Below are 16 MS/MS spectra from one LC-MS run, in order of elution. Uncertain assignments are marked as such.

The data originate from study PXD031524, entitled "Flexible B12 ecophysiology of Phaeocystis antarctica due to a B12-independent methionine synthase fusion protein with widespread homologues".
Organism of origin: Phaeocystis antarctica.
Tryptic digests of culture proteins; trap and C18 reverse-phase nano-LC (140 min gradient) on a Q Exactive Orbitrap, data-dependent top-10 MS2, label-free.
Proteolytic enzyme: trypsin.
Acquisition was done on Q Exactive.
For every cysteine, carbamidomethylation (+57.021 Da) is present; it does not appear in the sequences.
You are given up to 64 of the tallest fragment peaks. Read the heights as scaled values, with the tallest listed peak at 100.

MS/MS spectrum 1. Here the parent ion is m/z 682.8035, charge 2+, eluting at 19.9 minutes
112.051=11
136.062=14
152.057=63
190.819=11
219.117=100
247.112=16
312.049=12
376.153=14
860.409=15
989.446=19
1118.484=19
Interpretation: M[+15.9949]VEEAEANAAADK [0.90]
Theoretical neutral mass: 1363.5926 Da
Share of listed intensity explained: 62%
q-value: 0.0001
Protein: Chaperone protein DnaK (dnaK, G9FI63)
Protein positions: 509-521
Peak annotations: 219.117: a(2), 247.112: b(2), 376.153: b(3), 860.409: y(9), 989.446: y(10), 1118.484: y(11)

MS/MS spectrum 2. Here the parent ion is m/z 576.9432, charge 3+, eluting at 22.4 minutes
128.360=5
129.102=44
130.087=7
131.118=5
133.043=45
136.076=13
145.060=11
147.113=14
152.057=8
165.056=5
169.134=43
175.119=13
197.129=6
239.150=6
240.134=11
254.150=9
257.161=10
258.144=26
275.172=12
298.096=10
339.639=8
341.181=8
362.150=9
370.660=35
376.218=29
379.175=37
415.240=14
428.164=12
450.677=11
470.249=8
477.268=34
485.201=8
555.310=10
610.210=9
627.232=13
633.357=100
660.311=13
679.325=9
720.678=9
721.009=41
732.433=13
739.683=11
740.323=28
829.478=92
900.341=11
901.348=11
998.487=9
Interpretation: ICHTNNCPVGVTTQK [0.99]
Theoretical neutral mass: 1727.8083 Da
Share of listed intensity explained: 70%
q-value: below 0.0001
Protein: Glutamate synthase domain-containing protein (PANT1444_LOCUS3180, A0A7S0HEX5)
Protein positions: 135-149
Peak annotations: 129.102: y(1)-H2O, 130.087: y(1)-NH3, 133.043: imm C(cam), 147.113: y(1), 169.134: internal-PV-CO, 197.129: internal-PV, 254.150: internal-PVG, 257.161: y(2)-H2O, 258.144: y(2)-NH3, 275.172: y(2), 298.096: internal-CH, 362.150: b(6)-NH3²⁺, 370.660: b(6)²⁺, 376.218: y(3), 415.240: y(8)²⁺, 450.677: b(7)²⁺, 477.268: y(4), 555.310: internal-PVGVTT, 633.357: y(6), 732.433: y(7), 740.323: b(6), 829.478: y(8), 900.341: b(7), 901.348: b(7) isotope

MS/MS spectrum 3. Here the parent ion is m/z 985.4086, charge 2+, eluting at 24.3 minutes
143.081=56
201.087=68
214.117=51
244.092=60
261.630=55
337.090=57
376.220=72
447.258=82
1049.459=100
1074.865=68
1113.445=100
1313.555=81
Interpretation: AAAEGGEAAEGM[+15.9949]AM[+15.9949]DEATQK [0.90]
Theoretical neutral mass: 1968.8041 Da
Share of listed intensity explained: 79%
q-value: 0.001
Protein: leucine--tRNA ligase (PANT1444_LOCUS3887, A0A7S0HCV3)
Protein positions: 147-166
Peak annotations: 143.081: b(2), 201.087: internal-AE, 214.117: b(3), 244.092: internal-EGG, 376.220: y(3), 447.258: y(4), 1049.459: y(10)-CH4SO, 1113.445: y(10), 1313.555: y(12)

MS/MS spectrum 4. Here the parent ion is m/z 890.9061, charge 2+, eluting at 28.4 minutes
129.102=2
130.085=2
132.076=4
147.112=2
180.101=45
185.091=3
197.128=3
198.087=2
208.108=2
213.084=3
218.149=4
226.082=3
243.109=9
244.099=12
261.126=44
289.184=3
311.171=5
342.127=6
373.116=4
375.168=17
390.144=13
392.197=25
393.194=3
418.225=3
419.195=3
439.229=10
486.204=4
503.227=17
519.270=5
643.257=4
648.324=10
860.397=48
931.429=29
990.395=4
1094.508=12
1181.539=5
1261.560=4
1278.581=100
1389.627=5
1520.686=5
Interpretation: LM[+15.9949]NQPSYAPDETEAAK [0.99]
Theoretical neutral mass: 1779.7985 Da
Share of listed intensity explained: 78%
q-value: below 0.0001
Protein: WW domain-containing protein (PANT1444_LOCUS17147, A0A7S0HW13)
Protein positions: 29-44
Peak annotations: 129.102: y(1)-H2O, 130.085: y(1)-NH3, 147.112: y(1), 185.091: internal-PS, 197.128: b(2)-CH4SO, 213.084: internal-PD, 218.149: y(2), 243.109: internal-NQ, 261.126: b(2), 289.184: y(3), 311.171: b(3)-CH4SO, 342.127: internal-PDE, 375.168: b(3), 390.144: internal-M[+15.9949]NQ, 418.225: y(4), 439.229: b(4)-CH4SO, 486.204: b(4)-NH3, 503.227: b(4), 519.270: y(5), 643.257: internal-PDETEA, 648.324: y(6), 860.397: y(8), 931.429: y(9), 1094.508: y(10), 1181.539: y(11), 1261.560: y(12)-NH3, 1278.581: y(12), 1389.627: y(13)-NH3, 1520.686: y(14)

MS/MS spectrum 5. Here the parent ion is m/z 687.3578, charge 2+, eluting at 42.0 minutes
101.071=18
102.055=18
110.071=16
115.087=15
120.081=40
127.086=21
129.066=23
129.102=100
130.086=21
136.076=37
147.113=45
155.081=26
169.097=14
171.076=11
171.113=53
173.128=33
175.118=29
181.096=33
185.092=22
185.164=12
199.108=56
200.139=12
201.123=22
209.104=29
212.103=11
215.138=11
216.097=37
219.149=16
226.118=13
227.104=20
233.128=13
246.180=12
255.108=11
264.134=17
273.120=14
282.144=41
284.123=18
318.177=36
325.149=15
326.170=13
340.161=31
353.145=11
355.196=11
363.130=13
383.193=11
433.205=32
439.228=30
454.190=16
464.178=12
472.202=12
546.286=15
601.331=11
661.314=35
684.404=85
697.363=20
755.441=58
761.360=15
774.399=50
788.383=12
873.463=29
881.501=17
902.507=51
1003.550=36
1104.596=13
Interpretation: no peptide assigned
Several fragments fit a peptide of similar m/z: TNGPEVIDIDGNK [z=2] - 147.113: y(1), 216.097: b(2), 273.120: b(3), 318.177: y(3), 433.205: y(4), 546.286: y(5), 661.314: y(6), 774.399: y(7), 873.463: y(8)

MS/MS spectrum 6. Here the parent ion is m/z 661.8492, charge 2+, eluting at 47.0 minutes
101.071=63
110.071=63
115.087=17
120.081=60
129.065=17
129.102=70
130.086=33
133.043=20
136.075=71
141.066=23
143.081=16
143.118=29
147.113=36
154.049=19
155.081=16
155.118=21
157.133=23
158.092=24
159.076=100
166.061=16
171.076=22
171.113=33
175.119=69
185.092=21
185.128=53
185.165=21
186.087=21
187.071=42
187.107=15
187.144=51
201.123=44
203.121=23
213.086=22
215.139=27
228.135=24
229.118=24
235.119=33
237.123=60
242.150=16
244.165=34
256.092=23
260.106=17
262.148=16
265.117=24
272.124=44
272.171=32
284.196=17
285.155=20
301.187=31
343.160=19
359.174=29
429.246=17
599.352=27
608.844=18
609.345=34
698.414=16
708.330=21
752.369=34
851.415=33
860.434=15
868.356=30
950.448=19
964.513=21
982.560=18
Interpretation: VMQLVNAYQTR [0.85]
Theoretical neutral mass: 1321.6813 Da
Share of listed intensity explained: 17%
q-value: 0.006
Protein: 2-oxoglutarate dehydrogenase, mitochondrial (PANT1444_LOCUS13180, A0A7S0HQJ4)
Protein positions: 130-140
Peak annotations: 101.071: imm Q, 136.075: imm Y, 158.092: y(1)-NH3, 175.119: y(1), 203.121: a(2), 359.174: b(3), 752.369: y(6), 964.513: y(8)

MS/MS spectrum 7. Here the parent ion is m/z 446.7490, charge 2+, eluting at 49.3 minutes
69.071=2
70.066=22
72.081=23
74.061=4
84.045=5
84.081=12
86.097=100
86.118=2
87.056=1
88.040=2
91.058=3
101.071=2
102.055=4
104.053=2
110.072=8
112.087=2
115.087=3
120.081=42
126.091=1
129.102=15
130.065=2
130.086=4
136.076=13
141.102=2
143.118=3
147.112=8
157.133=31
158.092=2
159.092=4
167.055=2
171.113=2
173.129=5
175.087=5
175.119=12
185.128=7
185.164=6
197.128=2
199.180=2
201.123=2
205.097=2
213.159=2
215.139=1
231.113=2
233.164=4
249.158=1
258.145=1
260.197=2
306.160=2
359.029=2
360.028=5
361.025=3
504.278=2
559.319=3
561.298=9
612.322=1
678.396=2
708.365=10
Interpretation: AIFGSIER [0.98]
Theoretical neutral mass: 891.4814 Da
Share of listed intensity explained: 56%
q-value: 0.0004
Protein: Threonyl-tRNA synthetase (PANT1444_LOCUS7768, A0A7S0HID3)
Protein positions: 42-49
Peak annotations: 84.045: imm E-H2O, 86.097: imm L/I, 102.055: imm E, 112.087: imm R-NH3, 120.081: imm F, 157.133: a(2), 158.092: y(1)-NH3, 173.129: internal-SI-CO, 175.119: y(1), 185.128: b(2), 201.123: internal-SI, 205.097: internal-FG, 258.145: internal-GSI, 504.278: y(4), 561.298: y(5), 708.365: y(6)

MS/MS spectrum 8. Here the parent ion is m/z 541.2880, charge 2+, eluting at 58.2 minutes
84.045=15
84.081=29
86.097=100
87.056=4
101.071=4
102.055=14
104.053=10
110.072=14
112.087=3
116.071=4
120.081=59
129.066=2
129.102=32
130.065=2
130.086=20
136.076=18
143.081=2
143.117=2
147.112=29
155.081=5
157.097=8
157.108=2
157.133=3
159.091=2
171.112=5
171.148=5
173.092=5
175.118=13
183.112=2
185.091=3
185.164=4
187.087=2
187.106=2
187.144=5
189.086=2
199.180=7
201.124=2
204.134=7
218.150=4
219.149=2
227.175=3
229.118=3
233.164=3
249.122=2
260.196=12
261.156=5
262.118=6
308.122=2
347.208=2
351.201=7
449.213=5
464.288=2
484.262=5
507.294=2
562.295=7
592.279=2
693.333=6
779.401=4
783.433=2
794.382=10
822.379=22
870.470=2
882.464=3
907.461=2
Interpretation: no reliable match

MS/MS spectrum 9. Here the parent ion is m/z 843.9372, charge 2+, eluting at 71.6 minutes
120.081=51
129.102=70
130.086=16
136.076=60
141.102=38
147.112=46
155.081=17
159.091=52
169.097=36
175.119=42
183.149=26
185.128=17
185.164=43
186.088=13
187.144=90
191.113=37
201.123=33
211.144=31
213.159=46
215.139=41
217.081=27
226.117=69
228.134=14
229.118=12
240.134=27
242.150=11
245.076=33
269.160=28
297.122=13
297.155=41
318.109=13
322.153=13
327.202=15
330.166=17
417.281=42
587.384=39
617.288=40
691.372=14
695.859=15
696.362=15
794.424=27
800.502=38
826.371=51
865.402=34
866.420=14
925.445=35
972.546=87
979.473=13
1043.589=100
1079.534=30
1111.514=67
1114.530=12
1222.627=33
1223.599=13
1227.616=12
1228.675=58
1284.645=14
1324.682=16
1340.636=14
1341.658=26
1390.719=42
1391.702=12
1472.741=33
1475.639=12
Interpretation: APGAPAGGGGSIGFMQALK [0.90]
Theoretical neutral mass: 1685.8559 Da
Share of listed intensity explained: 29%
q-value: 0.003
Protein: Major facilitator superfamily (MFS) profile domain-containing protein (PANT1444_LOCUS10284, A0A7S0EQ20)
Protein positions: 225-243
Peak annotations: 120.081: imm F, 129.102: y(1)-H2O, 130.086: y(1)-NH3, 141.102: a(2), 147.112: y(1), 169.097: b(2), 186.088: internal-AGG, 226.117: b(3), 240.134: internal-APA, 269.160: a(4), 297.155: b(4), 695.859: y(15)²⁺, 696.362: y(15)²⁺ isotope, 794.424: y(7), 1079.534: b(14)-H2O, 1222.627: y(13), 1390.719: y(15)
Probably co-isolated: VLNSYWVAQDAMYK [z=2] - 213.159: b(2), 327.202: b(3), 826.371: y(7), 925.445: y(8), 1111.514: y(9)

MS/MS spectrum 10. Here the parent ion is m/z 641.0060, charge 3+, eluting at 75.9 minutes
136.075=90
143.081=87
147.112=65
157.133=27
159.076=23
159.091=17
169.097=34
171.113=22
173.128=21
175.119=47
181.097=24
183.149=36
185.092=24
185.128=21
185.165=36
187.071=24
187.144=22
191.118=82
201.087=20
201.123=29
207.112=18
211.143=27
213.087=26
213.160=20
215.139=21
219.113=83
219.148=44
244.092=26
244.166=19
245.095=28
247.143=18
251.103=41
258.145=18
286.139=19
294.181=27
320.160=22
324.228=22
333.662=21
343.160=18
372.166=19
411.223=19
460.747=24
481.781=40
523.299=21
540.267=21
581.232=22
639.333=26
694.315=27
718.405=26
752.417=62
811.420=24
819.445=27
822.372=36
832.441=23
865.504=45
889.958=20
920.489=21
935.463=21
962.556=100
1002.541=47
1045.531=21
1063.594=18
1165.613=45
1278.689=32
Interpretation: AAASGGEVLYGLDKELAEK [0.90]
Theoretical neutral mass: 1919.9840 Da
Share of listed intensity explained: 24%
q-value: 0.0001
Protein: Calponin-homology (CH) domain-containing protein (PANT1444_LOCUS6584, A0A7S0EBS0)
Protein positions: 47-65
Peak annotations: 136.075: imm Y, 143.081: b(2), 147.112: y(1), 244.092: internal-GGE, 258.145: y(2)-H2O, 286.139: internal-GEV, 343.160: internal-GGEV, 832.441: y(7), 889.958: y(17)²⁺, 1002.541: y(9), 1165.613: y(10), 1278.689: y(11)
Probably co-isolated: AFTPLLVETYK [z=2] - 219.113: b(2), 320.160: b(3), 411.223: y(3), 540.267: y(4), 639.333: y(5), 752.417: y(6), 865.504: y(7), 962.556: y(8), 1063.594: y(9)

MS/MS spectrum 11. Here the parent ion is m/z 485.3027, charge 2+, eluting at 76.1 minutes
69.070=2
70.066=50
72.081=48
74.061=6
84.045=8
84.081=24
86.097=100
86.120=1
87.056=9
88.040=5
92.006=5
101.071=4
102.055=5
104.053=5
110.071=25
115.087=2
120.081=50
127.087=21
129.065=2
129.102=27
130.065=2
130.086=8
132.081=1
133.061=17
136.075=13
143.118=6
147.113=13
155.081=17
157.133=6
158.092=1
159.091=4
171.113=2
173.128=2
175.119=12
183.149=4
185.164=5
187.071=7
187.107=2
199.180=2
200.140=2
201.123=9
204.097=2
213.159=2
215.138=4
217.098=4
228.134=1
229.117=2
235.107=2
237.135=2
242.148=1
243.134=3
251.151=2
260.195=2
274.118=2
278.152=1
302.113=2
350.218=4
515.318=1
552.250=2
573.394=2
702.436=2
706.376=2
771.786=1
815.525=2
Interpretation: GPLELSLLK [0.98]
Theoretical neutral mass: 968.5906 Da
Share of listed intensity explained: 48%
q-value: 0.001
Protein: Thioredoxin domain-containing protein (PANT1444_LOCUS7604, A0A7S0EEA5)
Protein positions: 357-365
Peak annotations: 70.066: imm P, 84.045: imm E-H2O, 84.081: imm K-NH3, 86.097: imm L/I, 102.055: imm E, 127.087: a(2), 129.102: y(1)-H2O, 130.086: y(1)-NH3, 147.113: y(1), 155.081: b(2), 260.195: y(2), 573.394: y(5), 702.436: y(6), 815.525: y(7)

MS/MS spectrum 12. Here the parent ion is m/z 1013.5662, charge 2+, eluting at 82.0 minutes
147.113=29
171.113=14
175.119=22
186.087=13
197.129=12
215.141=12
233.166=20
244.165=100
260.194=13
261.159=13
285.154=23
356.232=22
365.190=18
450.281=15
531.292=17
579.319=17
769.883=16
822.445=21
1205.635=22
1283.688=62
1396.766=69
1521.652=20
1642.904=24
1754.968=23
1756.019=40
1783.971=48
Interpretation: LGNVFVIGQGNRPMVSLPK [0.90]
Theoretical neutral mass: 2025.1194 Da
Share of listed intensity explained: 50%
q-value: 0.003
Protein: 40S ribosomal protein S4 (PANT1444_LOCUS15742, A0A7S0F2Y9)
Protein positions: 232-250
Peak annotations: 147.113: y(1), 171.113: b(2), 186.087: internal-GQ, 244.165: y(2), 285.154: b(3), 531.292: b(5), 1283.688: y(12), 1396.766: y(13), 1642.904: y(15)

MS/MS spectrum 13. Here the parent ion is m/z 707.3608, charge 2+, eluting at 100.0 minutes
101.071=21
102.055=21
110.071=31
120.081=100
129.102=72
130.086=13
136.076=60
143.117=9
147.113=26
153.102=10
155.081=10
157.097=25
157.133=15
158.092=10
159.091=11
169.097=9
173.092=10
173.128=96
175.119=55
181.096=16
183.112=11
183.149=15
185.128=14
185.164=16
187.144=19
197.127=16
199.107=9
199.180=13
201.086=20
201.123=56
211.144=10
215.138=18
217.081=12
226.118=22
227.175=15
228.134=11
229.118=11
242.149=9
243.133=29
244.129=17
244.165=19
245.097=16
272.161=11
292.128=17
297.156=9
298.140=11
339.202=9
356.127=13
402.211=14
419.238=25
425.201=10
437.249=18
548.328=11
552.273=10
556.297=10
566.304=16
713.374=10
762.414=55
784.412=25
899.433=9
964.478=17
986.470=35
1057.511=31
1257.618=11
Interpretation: no reliable match

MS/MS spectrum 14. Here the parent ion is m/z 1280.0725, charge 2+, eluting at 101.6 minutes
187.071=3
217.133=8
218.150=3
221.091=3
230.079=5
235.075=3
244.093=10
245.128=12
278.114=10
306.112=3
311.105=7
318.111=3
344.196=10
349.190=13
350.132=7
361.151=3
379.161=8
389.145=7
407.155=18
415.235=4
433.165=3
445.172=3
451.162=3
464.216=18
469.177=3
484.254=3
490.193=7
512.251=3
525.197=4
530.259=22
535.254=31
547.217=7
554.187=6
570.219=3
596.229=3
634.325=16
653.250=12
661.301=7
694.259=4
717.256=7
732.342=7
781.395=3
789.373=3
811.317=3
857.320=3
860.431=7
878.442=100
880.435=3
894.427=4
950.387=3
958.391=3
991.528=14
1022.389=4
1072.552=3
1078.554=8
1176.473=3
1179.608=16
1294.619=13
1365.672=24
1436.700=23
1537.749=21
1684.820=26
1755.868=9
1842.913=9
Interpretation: none found

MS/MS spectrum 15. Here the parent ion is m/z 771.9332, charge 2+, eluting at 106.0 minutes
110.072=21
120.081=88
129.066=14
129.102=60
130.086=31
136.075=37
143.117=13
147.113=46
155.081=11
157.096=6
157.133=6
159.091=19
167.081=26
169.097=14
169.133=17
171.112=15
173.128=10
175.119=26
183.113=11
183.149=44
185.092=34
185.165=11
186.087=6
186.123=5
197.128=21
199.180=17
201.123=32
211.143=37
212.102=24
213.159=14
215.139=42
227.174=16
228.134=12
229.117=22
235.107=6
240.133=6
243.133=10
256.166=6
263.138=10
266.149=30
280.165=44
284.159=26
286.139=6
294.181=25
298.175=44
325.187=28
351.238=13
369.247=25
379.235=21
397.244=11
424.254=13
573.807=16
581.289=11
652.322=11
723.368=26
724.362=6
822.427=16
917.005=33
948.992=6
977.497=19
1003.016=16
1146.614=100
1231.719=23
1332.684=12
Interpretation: LPSVPNLVAAFESAK [0.99]
Theoretical neutral mass: 1541.8453 Da
Share of listed intensity explained: 67%
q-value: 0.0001
Protein: phosphoglycerate mutase (2,3-diphosphoglycerate-independent) (PANT1444_LOCUS4968, A0A6T7PED3)
Protein positions: 125-139
Peak annotations: 120.081: imm F, 129.102: y(1)-H2O, 130.086: y(1)-NH3, 143.117: internal-VA-CO, 147.113: y(1), 157.096: internal-PS-CO, 167.081: internal-PS-H2O, 169.133: internal-VP-CO, 171.112: internal-VA, 183.149: a(2), 185.092: internal-PS, 185.165: internal-LV-CO, 197.128: internal-VP, 201.123: y(2)-NH3, 211.143: b(2), 212.102: internal-PN, 213.159: internal-LV, 228.134: internal-NL, 266.149: internal-PSV-H2O, 280.165: b(3)-H2O, 284.159: internal-PSV, 298.175: b(3), 325.187: internal-PNL, 369.247: a(4), 379.235: b(4)-H2O, 397.244: b(4), 424.254: internal-VPNL, 573.807: y(11)²⁺, 581.289: y(5), 652.322: y(6), 723.368: y(7), 822.427: y(8), 1146.614: y(11)

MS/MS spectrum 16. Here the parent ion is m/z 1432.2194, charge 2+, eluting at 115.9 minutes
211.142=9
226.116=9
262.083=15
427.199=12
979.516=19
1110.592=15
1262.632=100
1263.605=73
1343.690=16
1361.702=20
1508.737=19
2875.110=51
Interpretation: NMISGAAQADVALLM[+15.9949]VPADGNFTTAIQK [0.40]; NM[+15.9949]ISGAAQADVALLMVPADGNFTTAIQK [0.20]
Peak annotations, assuming the first: 979.516: y(9), 1262.632: y(12), 1343.690: y(13)-H2O, 1361.702: y(13), 1508.737: y(14)